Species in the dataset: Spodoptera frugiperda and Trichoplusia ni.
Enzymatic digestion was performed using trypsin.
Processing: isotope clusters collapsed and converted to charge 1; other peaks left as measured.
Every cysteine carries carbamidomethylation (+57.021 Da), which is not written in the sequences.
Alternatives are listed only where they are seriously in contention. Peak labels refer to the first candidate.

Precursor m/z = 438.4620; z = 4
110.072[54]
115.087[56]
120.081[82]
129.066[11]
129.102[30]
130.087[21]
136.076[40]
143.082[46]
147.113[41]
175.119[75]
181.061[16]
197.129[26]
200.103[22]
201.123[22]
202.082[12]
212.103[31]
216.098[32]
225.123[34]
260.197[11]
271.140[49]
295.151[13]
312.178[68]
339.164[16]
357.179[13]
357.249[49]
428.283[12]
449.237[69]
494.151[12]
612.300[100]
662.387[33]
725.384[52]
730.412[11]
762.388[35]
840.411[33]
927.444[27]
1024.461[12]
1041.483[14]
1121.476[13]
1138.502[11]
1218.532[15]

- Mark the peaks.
  175.119 -> y1, 312.178 -> y2, 449.237 -> y3, 225.123 -> y3++, 612.300 -> y4, 725.384 -> y5, 840.411 -> y6, 927.444 -> y7, 1041.483 -> y8, 143.082 -> b2, 271.140 -> b3, 295.151 -> y2-NH3, 1024.461 -> y8-NH3, 1138.502 -> y9-NH3, 115.087 -> a2, 200.103 -> internal AQ, 202.082 -> internal NS, 212.103 -> internal PN, 357.179 -> internal QLD, 110.072 -> imm. H, 136.076 -> imm. Y

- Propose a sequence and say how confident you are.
  AAQLDPNNSDIYHHR 0.99

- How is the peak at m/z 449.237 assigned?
  m/z 449.237 is due to y3, that is, the last 3 residues (HHR), charge 1+.